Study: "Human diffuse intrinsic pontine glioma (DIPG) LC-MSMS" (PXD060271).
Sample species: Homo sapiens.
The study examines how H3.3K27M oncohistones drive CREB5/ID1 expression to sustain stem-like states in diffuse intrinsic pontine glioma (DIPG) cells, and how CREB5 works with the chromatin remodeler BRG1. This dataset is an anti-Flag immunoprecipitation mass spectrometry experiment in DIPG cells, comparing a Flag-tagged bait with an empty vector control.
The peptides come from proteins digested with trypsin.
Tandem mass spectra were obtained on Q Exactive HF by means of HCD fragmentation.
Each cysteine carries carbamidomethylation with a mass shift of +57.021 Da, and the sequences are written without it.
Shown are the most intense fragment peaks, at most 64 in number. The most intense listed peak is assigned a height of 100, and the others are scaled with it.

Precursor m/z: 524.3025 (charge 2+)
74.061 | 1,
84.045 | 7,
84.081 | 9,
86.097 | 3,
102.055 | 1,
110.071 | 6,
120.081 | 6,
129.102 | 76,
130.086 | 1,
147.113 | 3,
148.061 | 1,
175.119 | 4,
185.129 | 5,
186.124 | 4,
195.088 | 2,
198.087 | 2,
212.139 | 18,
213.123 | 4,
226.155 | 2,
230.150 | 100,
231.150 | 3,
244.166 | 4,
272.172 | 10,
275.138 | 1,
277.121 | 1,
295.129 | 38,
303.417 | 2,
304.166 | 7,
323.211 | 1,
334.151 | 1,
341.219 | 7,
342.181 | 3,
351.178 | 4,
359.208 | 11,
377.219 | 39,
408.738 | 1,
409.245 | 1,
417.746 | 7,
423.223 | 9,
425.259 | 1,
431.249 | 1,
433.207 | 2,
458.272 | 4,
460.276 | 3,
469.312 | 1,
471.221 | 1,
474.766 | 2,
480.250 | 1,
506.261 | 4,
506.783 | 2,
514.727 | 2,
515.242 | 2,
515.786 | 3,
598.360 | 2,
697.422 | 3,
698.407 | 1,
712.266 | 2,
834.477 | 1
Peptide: VNHVEKPPK [90%]
PTMs: none; Molecular formula: C47H78N14O13; Error: +3.0 ppm; Protein's organism: Homo sapiens; Observed mass: 1046.590 Da; Order not fixed by the main ion series: none
Annotation: 84.045 (imm. E-H2O) | 84.081 (imm. K-NH3) | 102.055 (imm. E) | 110.071 (imm. H) | 129.102 (y1-H2O) | 130.086 (y1-NH3) | 147.113 (y1) | 186.124 (a2) | 226.155 (y2-H2O) | 244.166 (y2) | 334.151 (b3-NH3) | 341.219 (y3) | 351.178 (b3) | 408.738 (y7-H2O^2+) | 417.746 (y7^2+) | 469.312 (y4) | 474.766 (y8^2+) | 515.786 (precursor-NH3^2+) | 598.360 (y5) | 697.422 (y6) | 834.477 (y7)